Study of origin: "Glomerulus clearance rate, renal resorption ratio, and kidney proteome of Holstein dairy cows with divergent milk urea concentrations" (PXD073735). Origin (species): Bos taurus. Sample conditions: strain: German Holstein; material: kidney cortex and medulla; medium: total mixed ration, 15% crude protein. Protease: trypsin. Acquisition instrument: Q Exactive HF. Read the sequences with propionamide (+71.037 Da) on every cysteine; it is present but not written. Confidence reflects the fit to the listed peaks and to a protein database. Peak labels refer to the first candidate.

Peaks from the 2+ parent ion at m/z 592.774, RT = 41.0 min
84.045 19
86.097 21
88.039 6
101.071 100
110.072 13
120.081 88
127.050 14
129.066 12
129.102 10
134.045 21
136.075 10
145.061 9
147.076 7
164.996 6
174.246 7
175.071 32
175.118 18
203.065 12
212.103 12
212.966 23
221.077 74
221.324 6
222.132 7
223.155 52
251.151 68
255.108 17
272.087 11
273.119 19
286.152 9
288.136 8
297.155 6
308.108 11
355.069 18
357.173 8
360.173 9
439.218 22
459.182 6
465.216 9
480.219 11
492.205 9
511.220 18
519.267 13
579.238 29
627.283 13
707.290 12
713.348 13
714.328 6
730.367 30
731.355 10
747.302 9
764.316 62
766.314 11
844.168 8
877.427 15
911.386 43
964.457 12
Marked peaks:
- Imm-F, 120.081
- y(2), 221.077
- b(2), 251.151
- a(2), 223.155
- int. SS, 175.071
- b(7), 730.367
- b(8)++, 439.218
- Imm-L/I, 86.097
- y(1), 134.045
- b(8), 877.427
- Imm-H, 110.072
- b(5), 519.267
- b(9), 964.457
- y(2)-H2O, 203.065
- int. PN, 212.103
- y(3), 308.108
- int. PNGPN, 480.219
- b(7)-NH3++, 357.173
- int. SS-CO, 147.076
- Imm-D, 88.039
Top candidate: HIPNGPNFSSD
Reliability: probable, 90%
Mods: none | Calculated mass: 1183.5258 Da | Intensity explained: 47% | Bonds covered: 6 of 10 | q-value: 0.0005 | Protein match: Sulfate transporter (SLC26A2, Q9BEG8) | Position in protein: 724-734 | Neutral mass: 1183.533 Da